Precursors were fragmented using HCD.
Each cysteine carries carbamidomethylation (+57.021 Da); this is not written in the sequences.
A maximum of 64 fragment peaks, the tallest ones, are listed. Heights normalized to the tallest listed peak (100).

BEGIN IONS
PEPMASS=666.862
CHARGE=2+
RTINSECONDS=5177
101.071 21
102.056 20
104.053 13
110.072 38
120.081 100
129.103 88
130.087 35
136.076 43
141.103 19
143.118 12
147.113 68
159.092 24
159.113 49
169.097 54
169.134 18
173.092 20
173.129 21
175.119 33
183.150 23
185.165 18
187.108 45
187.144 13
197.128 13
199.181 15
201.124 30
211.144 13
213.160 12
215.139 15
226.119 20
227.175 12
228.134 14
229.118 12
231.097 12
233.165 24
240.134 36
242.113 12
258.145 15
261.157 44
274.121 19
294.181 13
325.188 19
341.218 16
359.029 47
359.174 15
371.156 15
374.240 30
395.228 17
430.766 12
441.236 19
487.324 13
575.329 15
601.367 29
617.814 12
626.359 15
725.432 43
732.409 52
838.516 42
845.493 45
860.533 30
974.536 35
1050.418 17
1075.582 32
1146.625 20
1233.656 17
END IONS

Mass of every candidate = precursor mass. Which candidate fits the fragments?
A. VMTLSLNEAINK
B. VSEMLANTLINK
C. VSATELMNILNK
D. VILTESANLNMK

Final answer: C, VSATELMNILNK.

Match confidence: almost certain, 99%
What each peak is: {"102.06": "immonium E", "104.05": "immonium M", "129.10": "y1-H2O", "130.09": "y1-NH3", "147.11": "y1", "159.11": "a2", "169.10": "b2-H2O", "187.11": "b2", "240.13": "b3-H2O", "258.15": "b3", "261.16": "y2", "341.22": "int. NIL", "359.17": "int. LMN", "374.24": "y3", "487.32": "y4", "601.37": "y5", "732.41": "y6", "845.49": "y7", "974.54": "y8", "1075.58": "y9", "1146.63": "y10", "1233.66": "y11"}